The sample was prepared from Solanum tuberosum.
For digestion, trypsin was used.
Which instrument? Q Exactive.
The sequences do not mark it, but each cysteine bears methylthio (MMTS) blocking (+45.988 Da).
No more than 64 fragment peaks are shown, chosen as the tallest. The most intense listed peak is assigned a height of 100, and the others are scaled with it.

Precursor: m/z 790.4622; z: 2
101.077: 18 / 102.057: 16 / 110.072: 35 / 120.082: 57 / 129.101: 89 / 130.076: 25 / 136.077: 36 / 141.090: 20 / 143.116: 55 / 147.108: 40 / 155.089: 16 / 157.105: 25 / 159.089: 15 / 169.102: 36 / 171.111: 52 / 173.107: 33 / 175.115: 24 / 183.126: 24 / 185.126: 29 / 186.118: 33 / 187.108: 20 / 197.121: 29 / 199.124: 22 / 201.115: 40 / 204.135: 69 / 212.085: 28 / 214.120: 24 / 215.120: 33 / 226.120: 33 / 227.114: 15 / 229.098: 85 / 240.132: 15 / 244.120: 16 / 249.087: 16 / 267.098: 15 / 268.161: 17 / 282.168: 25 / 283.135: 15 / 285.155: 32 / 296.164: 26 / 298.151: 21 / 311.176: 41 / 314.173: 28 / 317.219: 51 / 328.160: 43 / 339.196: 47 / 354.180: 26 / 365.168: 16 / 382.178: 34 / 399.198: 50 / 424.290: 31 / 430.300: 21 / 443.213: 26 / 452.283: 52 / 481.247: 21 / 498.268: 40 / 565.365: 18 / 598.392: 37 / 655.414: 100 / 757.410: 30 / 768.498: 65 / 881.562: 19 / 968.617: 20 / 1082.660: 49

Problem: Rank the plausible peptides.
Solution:
* AVNNVNSIIGPALIGK [0.99]

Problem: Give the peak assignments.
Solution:
| m/z | ion |
|---|---|
| 129.101 | y1-H2O |
| 143.116 | a2 |
| 171.111 | b2 |
| 187.108 | y2-NH3 |
| 204.135 | y2 |
| 226.120 | int(GPA) |
| 285.155 | b3 |
| 317.219 | y3 |
| 328.160 | int(VNN) |
| 399.198 | b4 |
| 430.300 | y4 |
| 498.268 | b5 |
| 598.392 | y6 |
| 655.414 | y7 |
| 768.498 | y8 |
| 968.617 | y10 |
| 1082.660 | y11 |

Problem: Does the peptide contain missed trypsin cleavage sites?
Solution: Missed sites: 0.

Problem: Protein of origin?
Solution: phosphopyruvate hydratase (KY290_038217, A0ABQ7TXS6), residues 66 to 81 (not unique: other genes encoding it, 4).

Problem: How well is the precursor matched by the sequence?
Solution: From the calculated m/z, 790.4619, an error of +0.3 ppm follows.

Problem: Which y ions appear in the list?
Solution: y2, y3, y4, y6, y7, y8, y10 and y11.